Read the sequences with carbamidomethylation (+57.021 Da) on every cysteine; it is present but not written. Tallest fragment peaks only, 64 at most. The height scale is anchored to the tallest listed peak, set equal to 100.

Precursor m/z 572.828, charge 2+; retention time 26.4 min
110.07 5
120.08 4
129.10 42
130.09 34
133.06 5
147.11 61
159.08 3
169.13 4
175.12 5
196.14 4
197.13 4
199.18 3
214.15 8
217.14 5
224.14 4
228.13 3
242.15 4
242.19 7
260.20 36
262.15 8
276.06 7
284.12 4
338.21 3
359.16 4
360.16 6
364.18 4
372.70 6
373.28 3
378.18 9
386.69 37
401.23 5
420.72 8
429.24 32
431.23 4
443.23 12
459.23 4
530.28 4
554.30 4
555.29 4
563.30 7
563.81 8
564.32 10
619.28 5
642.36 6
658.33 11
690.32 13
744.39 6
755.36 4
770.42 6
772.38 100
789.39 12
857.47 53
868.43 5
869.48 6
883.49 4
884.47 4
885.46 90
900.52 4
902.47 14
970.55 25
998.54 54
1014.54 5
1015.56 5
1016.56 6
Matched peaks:
147.11 y1
260.20 y2
373.28 y3
900.52 y7
401.23 b3
530.28 b4
658.33 b5
772.38 b6
386.69 b6++
885.46 b7
443.23 b7++
998.54 b8
129.10 y1-H2O
130.09 y1-NH3
242.19 y2-H2O
1014.54 y8-NH3
755.36 b6-NH3
378.18 b6-NH3++
868.43 b7-NH3
217.14 a2
857.47 a7
970.55 a8
564.32 precursor-NH3++
228.13 internal NI
Peptide: LMREQNILK 99%
Modifications: none
Molecular formula: C49H89N15O14S
Monoisotopic mass: 1143.6434 Da
Matched intensity: 71%
Bond coverage: 7 of 8
Neutral mass: 1143.641 Da
Stretches of unproven order: L1-M2

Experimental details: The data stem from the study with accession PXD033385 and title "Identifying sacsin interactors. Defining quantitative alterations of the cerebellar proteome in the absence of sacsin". The study's record names Homo sapiens and Mus musculus. The sample: strain: C57BL/6; material: cerebellum; genotype: Sacs knockout; extract: whole tissue lysate (8 M urea); method: Orbitrap Exploris 480. Digestion of the proteins employed trypsin. Fragmentation by HCD.